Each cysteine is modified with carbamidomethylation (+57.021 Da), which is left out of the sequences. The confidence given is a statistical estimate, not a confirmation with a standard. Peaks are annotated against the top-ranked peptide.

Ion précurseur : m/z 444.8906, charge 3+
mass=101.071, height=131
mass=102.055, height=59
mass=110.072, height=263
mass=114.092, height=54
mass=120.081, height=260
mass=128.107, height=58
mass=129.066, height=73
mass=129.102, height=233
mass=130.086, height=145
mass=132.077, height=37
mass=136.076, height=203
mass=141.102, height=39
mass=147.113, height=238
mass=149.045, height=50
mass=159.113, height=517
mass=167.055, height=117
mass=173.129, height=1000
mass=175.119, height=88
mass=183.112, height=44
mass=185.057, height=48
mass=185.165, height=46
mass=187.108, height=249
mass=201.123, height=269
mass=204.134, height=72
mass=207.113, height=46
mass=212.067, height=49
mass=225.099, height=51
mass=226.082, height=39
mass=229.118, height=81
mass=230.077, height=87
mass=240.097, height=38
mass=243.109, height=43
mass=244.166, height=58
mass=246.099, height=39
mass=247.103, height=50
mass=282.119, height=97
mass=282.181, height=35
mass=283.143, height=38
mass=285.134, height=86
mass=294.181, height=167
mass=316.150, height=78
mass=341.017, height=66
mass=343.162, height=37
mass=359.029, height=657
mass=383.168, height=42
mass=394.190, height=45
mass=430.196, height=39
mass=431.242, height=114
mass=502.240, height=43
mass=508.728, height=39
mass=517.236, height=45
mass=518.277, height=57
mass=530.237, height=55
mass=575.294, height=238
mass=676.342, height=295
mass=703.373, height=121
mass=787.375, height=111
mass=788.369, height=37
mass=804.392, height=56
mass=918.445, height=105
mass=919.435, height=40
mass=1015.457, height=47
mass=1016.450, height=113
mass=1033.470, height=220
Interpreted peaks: 147.113 is y_1+ +K, 294.181 is y_2+ +F, 431.242 is y_3+ +H, 518.277 is y_4+ +S, 575.294 is y_5+ +G, 676.342 is y_6+ +T, 918.445 is y_8+ +NQ, 1033.470 is y_9+ +D, 517.236 is y_9++, 187.108 is b_2+ +VS, 129.102 is y_1-H2O+, 130.086 is y_1-NH3+, 787.375 is y_7-NH3+, 394.190 is y_7-NH3++, 1015.457 is y_9-H2O+, 1016.450 is y_9-NH3+, 508.728 is y_9-NH3++, 282.181 is b_3-H2O+, 159.113 is a_2+, 173.129 is internal-SI-CO, 183.112 is internal-SI-H2O, 201.123 is internal-SI, 225.099 is internal-SH, 229.118 is internal-ID, 230.077 is internal-DN, 243.109 is internal-NQ, 282.119 is internal-GSH, 285.134 is internal-HF, 316.150 is internal-SID, 343.162 is internal-IDN, 383.168 is internal-TGSH, 430.196 is internal-SIDN, 101.071 is Q immonium, 110.072 is H immonium, 120.081 is F immonium
Match: VSIDNQTGSHFK
Assignment confidence: very strong, 99%
Also possible: none
Monoisotopic mass: 1331.6470 Da | Precursor error: +2.2 ppm | Share of listed intensity explained: 70% | Bond coverage: 9 of 11 | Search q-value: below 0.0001

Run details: Proteins were cut into peptides with trypsin. Fragment ions were generated by HCD.